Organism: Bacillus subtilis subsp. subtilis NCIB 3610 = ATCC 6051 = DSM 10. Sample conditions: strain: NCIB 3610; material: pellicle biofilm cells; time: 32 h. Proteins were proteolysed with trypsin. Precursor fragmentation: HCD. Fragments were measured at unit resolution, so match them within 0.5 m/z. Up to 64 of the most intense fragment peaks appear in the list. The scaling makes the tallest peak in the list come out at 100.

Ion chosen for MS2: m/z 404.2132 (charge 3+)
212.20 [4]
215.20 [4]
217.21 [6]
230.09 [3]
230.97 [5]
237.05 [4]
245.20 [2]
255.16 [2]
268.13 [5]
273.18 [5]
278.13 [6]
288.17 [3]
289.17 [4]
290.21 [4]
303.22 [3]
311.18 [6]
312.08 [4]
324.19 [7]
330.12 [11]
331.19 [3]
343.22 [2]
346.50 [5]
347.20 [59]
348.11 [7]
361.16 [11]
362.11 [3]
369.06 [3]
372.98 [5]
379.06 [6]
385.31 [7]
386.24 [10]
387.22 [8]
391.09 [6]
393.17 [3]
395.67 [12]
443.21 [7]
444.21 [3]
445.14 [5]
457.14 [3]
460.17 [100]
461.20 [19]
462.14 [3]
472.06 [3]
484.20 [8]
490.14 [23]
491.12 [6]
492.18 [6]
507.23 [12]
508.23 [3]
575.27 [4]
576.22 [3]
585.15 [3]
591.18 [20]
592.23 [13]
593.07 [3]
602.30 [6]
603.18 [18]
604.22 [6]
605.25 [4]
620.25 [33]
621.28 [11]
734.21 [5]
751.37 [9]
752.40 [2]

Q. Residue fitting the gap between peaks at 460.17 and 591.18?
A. Between the peaks lies a gap of 131.01, matching methionine (M), for which the residue mass is 131.04.

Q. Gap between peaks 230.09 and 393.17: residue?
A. The residue matching the gap of 163.08 is tyrosine (Y), residue mass 163.06.

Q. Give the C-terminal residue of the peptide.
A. Arginine (R).

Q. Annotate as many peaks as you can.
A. 347.20: y3 | 460.17: y4 | 591.18: y5 | 230.09: b2 | 393.17: b3 | 507.23: b4 | 620.25: b5 | 751.37: b6 | 330.12: y3-NH3 | 490.14: b4-NH3 | 508.23: b4+i | 621.28: b5+i | 752.40: b6+i

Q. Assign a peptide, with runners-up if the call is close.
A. KTYNLMIGDR
Match confidence: 0.99

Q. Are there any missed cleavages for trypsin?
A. 1, namely after K1.

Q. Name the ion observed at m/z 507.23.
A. At m/z 507.23: b4, corresponding to the first 4 residues (KTYN), charge 1+.